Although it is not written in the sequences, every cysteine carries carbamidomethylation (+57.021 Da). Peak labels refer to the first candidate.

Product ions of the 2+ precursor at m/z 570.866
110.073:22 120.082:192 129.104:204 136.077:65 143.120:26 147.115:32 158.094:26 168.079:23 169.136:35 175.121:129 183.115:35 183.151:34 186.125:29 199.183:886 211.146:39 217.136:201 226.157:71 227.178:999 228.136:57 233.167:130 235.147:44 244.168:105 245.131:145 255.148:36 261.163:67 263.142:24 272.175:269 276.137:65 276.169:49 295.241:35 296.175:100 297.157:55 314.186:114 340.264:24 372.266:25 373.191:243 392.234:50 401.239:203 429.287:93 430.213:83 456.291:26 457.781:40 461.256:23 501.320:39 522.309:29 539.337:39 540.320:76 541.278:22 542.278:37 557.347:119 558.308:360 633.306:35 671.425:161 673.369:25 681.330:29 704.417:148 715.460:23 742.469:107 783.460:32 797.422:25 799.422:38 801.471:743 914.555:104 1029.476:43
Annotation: y1 +K at 147.12; y2 +P at 244.17; y3 +K at 372.27; y4 +G at 429.29; y5 +Q at 557.35; y6 +F at 704.42; y7 +P at 801.47; y7++ at 401.24; y8 +I at 914.56; y8++ at 457.78; b2 +LL at 227.18; b3 +I at 340.26; y1-H2O at 129.10; y2-H2O at 226.16; y5-NH3 at 540.32; a2 at 199.18; int(IP-CO) at 183.15; int(GK) at 186.13; int(IP) at 211.15; int(PF-CO) at 217.14; int(PF) at 245.13; int(FQ) at 276.14; int(QGK) at 314.19; int(PFQ) at 373.19; int(PFQG) at 430.21; int(FQGK) at 461.26; int(PFQGK) at 558.31; F immonium at 120.08
Top candidate: LLIPFQGKPK 0.99
Calculated monoisotopic mass: 1139.7067 Da
Intensity explained: 73%
Bond coverage: 8 of 9
Protein match: Myosin-binding protein H-like (MYBPHL, A2RUH7)
Species: Homo sapiens

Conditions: Source organism: Homo sapiens. Peptide fragmentation: HCD.